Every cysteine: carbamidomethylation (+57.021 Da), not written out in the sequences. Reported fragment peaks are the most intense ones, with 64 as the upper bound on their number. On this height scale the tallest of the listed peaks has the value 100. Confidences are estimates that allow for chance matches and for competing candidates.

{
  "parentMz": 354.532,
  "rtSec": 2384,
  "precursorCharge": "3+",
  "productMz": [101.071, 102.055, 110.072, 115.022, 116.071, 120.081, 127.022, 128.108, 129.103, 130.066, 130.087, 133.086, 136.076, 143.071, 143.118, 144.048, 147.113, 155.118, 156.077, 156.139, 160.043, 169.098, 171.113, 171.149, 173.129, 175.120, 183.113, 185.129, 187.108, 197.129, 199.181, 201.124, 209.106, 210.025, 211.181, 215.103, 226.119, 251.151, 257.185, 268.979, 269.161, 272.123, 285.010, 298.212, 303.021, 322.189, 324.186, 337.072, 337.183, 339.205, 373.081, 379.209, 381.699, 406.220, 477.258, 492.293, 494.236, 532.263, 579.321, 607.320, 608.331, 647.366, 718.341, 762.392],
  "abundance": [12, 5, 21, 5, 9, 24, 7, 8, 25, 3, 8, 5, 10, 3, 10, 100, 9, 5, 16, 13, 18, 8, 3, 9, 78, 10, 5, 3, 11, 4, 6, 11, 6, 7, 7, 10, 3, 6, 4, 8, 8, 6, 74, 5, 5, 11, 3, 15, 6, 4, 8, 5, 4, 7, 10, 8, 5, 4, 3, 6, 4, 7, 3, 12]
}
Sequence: TVVDGIAHIH
Match confidence: fairly confident, 95%
Other possibilities: nothing close
Mods: none
Explained intensity: 28%
Neutral mass: 1060.574 Da
Specificity: one end was not made by the enzyme
Fragment ions:
  173.129 a2
  110.072 imm. H
  156.077 y1
  762.392 y7
  201.124 b2
  322.189 internal IAH
  477.258 y4
  269.161 y2
  647.366 y6
  406.220 y3
  251.151 y2-18
  272.123 internal VDG
  379.209 internal GIAH
  183.113 b2-18
  381.699 y7(2+)
  324.186 y6(2+)

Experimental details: Enzyme used for proteolysis: trypsin. These are HCD spectra acquired on Q Exactive.